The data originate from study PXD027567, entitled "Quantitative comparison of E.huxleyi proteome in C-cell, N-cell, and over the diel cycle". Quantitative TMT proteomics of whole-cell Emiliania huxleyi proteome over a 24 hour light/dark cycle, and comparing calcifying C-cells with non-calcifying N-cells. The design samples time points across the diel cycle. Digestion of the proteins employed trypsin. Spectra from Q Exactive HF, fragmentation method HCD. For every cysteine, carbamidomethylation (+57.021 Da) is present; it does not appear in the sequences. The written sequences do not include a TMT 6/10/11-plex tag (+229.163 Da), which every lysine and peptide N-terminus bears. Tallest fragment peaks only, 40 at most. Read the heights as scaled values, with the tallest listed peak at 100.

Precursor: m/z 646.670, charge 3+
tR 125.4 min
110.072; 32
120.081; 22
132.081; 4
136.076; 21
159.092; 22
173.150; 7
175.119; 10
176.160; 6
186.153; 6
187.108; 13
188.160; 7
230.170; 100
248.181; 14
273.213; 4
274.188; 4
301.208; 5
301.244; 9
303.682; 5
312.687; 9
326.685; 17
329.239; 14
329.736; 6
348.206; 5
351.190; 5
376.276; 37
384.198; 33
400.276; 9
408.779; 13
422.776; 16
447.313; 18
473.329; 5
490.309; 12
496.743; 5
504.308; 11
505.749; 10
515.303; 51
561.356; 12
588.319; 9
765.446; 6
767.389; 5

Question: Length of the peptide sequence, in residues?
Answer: Number of residues: 13.

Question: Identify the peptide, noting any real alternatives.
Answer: VADHDWGYGFNAK - 99%

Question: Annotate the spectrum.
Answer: cleaved tag (230.170); b(3) (515.303); y(1) (376.276); b(5)^2+ (384.198); imm(H) (110.072); imm(W) (159.092); imm(F) (120.081); imm(Y) (136.076); y(2) (447.313); b(4)^2+ (326.685); b(1) (329.239); y(3) (561.356); b(7)^2+ (505.749); b(2) (400.276); a(1) (301.244); y(5) (765.446); b(5) (767.389); b(7)-18^2+ (496.743)

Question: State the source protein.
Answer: Uncharacterized protein (EHUX00137_LOCUS41121, A0A6V2X3N8), residues 520 to 532 (shared; other genes: 1).

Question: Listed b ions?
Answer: b1, b2, b3, b4, b5 and b7.

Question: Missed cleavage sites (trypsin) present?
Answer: None.